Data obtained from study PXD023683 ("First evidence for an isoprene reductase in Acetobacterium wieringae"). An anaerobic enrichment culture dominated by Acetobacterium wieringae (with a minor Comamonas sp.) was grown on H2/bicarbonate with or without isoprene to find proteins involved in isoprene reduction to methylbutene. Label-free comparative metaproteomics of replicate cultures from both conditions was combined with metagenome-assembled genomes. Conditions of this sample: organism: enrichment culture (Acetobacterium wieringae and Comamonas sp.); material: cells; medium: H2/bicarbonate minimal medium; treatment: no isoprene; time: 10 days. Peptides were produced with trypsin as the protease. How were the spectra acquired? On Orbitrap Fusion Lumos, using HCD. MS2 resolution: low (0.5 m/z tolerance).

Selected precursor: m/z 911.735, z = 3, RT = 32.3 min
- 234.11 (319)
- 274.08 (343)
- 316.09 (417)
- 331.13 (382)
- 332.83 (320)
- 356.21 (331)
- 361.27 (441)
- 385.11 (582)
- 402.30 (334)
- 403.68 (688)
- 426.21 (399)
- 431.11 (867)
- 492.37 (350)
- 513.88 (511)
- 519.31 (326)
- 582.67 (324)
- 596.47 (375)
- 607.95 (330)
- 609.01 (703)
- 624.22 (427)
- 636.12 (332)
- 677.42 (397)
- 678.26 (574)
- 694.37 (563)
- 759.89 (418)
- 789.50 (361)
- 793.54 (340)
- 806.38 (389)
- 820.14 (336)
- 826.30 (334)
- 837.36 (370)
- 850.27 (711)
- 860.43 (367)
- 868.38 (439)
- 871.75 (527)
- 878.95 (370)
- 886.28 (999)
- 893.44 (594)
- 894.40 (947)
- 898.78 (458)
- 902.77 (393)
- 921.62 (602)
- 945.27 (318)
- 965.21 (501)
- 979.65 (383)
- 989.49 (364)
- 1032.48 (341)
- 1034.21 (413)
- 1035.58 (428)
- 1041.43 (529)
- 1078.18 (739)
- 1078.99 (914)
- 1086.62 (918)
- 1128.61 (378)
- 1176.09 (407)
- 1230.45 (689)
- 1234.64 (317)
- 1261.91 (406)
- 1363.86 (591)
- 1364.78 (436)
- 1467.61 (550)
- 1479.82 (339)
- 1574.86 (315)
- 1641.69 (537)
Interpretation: EFGDLSENAEYDEAKNEQGFVEGR (confidence 0.90)
Modifications: none | Elemental formula: C116H169N31O46 | Explained intensity: 21% | Cleavages seen: 8 of 23 | Precursor neutral mass: 2732.183 Da
Annotated peaks:
m/z 886.28: y15²⁺
m/z 1086.62: y19²⁺
m/z 850.27: b15²⁺
m/z 921.62: y8 or y16²⁺
m/z 1363.86: y12
m/z 1641.69: y14
m/z 361.27: y3
m/z 1364.78: y12 iso1
m/z 1035.58: y9
m/z 820.14: y22³⁺
m/z 1234.64: y11